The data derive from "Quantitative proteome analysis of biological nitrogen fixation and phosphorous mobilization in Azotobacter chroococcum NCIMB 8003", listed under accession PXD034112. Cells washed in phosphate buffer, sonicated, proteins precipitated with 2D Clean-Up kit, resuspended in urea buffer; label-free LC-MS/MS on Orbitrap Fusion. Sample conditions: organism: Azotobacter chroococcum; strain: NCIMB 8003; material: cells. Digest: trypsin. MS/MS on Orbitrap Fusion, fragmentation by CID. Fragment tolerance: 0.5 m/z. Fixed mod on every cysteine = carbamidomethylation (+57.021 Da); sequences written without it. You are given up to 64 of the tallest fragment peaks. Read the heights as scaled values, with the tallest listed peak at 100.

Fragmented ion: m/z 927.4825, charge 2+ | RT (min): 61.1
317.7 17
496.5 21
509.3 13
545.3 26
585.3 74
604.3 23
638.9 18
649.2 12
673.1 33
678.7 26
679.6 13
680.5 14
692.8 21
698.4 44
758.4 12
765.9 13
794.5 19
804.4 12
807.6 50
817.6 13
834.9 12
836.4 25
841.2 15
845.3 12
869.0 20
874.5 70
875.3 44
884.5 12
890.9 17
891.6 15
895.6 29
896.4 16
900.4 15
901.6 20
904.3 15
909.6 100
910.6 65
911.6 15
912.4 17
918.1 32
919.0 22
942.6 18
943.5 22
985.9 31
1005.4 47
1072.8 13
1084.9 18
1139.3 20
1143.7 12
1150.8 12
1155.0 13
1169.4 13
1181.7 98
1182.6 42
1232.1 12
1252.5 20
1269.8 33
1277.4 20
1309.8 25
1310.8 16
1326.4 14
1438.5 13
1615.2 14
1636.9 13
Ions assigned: y6 585.3, y7 698.4, y8 884.5, y11 1181.7, y13 1309.8, b5 545.3, b7 673.1, b12 1269.8, y7-H2O 680.5, b12-NH3 1252.5, precursor-H2O²⁺ 918.1, y11 13C 1182.6, y13 13C 1310.8
Call: CQAANGAPVTWLPNAVGK - high
Modified residues: only the fixed ones
Order taken from the database: C1-N5, G6-A7, P8-T10, P13-K18